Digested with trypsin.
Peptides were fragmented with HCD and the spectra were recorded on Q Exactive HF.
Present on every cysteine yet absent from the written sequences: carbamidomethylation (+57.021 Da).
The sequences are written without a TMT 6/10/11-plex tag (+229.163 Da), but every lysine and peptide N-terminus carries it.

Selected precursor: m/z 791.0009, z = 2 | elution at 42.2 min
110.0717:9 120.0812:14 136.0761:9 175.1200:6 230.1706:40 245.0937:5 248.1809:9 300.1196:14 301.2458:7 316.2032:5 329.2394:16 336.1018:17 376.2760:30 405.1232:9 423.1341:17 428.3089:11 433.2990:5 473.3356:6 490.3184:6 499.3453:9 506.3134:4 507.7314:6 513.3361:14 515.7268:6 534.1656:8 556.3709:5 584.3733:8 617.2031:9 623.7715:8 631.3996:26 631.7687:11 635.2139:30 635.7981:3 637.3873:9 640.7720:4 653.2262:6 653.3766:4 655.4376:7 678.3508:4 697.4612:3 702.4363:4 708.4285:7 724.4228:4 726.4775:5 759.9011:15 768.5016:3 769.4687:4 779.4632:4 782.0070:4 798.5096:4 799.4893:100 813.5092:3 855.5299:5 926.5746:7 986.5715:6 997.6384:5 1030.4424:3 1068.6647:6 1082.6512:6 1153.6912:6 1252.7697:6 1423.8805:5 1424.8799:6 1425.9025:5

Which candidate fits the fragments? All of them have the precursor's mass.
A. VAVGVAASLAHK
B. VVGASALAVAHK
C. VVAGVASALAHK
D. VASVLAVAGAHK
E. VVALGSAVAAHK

Option C. Matches (b and y ions) = 15 for A, 10 for B, 19 for C, 7 for D and 12 for E.

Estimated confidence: confident, 99%
Ions assigned: intact tag at 230.1706, y1+ at 376.2760, b1+ at 329.2394, y2+ at 513.3361, b2+ at 428.3089, b3+ at 499.3453, imm H at 110.0717, y3+ at 584.3733, b5+ at 655.4376, y7+ at 926.5746, a1+ at 301.2458, y10+ at 1153.6912, y11+ at 1252.7697, y9+ at 1082.6512, b10+ at 1068.6647, b4+ at 556.3709, y6+ at 855.5299, b9+ at 997.6384, b6+ at 726.4775, precursor-H2O++ at 782.0070, y4+ at 697.4612, b7+ at 813.5092, y5+ at 768.5016